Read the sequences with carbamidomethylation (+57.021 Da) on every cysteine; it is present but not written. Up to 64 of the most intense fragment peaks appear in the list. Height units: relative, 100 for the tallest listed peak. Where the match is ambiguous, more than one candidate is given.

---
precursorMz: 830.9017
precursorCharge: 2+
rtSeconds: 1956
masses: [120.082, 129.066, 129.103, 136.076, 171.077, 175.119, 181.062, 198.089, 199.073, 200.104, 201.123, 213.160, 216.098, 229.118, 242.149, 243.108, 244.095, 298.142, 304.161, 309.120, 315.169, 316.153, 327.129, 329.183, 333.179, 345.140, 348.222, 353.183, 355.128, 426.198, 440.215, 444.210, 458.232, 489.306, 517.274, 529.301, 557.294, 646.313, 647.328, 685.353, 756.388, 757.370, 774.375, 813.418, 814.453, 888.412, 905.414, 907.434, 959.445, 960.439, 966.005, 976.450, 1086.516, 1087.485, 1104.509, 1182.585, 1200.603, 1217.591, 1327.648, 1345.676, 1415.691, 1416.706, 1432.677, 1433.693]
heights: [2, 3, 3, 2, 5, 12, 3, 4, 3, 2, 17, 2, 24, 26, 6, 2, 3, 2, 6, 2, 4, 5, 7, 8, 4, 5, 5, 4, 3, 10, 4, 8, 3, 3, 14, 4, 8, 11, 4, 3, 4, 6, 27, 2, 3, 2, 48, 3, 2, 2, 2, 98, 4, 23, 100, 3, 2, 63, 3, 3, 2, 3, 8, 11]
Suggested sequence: VQ[+0.9840]SQLQAMQENVER (99%)
Modifications: deamidation on Q2 | Chemical formula: C67H113N21O26S | Calculated mass: 1659.7886 Da | Precursor error: +0.1 ppm | Matched intensity: 83% | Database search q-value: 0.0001 | From protein: Laminin subunit alpha-5 (LAMA5, O15230) | Residues: 2646-2659 | Protein's organism: Homo sapiens | Precursor neutral mass: 1659.789 Da | Residues whose order the peaks leave open: V1-Q2, N11-V12
Labelled peaks: 175.119 [y1], 198.089 [int SQ-18], 200.104 [int QA], 201.123 [a2], 216.098 [int SQ], 229.118 [b2], 242.149 [int QL], 244.095 [int EN], 298.142 [b3-18], 304.161 [y2], 316.153 [b3], 327.129 [int Q[+0.9840]SQ-18], 329.183 [int SQL], 345.140 [int Q[+0.9840]SQ], 426.198 [b4-18], 444.210 [b4], 517.274 [y4], 529.301 [a5], 557.294 [b5], 646.313 [y5], 685.353 [b6], 756.388 [b7], 774.375 [y6], 905.414 [y7], 976.450 [y8], 1087.485 [y9-17], 1104.509 [y9], 1217.591 [y10], 1327.648 [y11-18], 1432.677 [y12]

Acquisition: Species sampled: Homo sapiens. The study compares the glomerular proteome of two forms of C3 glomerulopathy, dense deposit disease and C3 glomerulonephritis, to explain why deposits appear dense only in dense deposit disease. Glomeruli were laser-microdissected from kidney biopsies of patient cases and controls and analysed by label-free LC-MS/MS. Recorded for this sample: material: laser-microdissected glomeruli (FFPE kidney biopsy). Proteins were cut into peptides with trypsin.